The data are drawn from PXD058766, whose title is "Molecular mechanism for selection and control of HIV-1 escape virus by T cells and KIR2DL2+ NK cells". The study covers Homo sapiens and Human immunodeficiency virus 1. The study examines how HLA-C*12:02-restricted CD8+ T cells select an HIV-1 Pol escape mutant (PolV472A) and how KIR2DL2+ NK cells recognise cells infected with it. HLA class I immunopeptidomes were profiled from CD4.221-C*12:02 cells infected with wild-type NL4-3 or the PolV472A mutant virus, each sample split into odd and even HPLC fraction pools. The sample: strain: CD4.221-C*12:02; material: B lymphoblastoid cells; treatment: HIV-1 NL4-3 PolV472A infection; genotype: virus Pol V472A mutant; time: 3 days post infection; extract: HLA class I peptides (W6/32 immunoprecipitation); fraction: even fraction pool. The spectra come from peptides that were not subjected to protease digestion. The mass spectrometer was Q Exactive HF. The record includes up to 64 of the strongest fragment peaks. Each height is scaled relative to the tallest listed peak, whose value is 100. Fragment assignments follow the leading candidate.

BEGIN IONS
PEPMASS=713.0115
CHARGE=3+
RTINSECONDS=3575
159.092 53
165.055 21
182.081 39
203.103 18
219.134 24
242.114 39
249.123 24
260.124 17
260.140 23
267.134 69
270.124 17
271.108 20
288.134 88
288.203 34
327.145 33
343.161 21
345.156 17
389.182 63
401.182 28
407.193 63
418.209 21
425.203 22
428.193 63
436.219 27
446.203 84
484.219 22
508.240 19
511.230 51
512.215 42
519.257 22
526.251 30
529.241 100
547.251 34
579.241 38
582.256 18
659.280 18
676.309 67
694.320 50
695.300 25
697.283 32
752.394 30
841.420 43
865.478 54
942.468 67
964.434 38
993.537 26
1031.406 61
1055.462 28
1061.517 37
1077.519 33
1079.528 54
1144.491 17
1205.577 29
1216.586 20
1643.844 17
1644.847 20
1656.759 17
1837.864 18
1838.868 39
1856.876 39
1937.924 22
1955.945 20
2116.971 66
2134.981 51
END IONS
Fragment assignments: 182.081 y1+ +Y; 752.394 y6+; 865.478 y7+ +L; 993.537 y8+ +Q; 1031.406 b10+; 1144.491 b11+ +L; 1656.759 b15+; 1856.876 b17+ +IS; 1955.945 b18+ +V; 1838.868 b17-H2O+; 1937.924 b18-H2O+
Proposed peptides:
1. PTGTYHGDSDLQLDRISVY: high
Formula: C93H141N25O33
Monoisotopic mass: 2136.0124 Da
Error: +0.1 ppm
Neutral mass: 2136.013 Da
Probable co-eluting peptide: DDMEKIWHHTFYNELR/3 at m/z 712.00, with 288.203 y2+; 841.420 y6+; 942.468 y7+; 1055.462 b8+; 1079.528 y8+; 1216.586 y9+; 1643.844 y12+